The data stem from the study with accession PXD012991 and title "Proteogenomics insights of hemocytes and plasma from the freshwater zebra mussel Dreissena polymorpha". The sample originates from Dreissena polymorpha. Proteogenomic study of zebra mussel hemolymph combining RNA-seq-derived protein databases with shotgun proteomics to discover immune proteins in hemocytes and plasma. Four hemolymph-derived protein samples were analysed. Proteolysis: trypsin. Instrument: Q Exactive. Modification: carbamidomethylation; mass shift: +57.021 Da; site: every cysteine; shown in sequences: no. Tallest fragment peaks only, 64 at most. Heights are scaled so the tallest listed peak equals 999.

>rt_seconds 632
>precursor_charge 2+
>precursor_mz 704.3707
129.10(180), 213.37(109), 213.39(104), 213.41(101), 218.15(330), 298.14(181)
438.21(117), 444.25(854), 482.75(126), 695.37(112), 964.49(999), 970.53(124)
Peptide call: KGHDAIRADPEAK, probable
Calculated monoisotopic mass: 1406.7266 Da
Precursor mass error: +0.2 ppm
Matched intensity: 91%
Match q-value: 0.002
Protein: Large ribosomal subunit protein uL18 (DPMN_151457, A0A9D4J6Z2)
Residues: 242-254
Precursor neutral mass: 1406.727 Da
Ions assigned:
- 218.15: y2
- 444.25: y4
- 970.53: y9
- 438.21: b4
- 964.49: b9
- 482.75: b9²⁺
- 129.10: y1-H2O
- 695.37: p-H2O²⁺
- 298.14: int(PEA)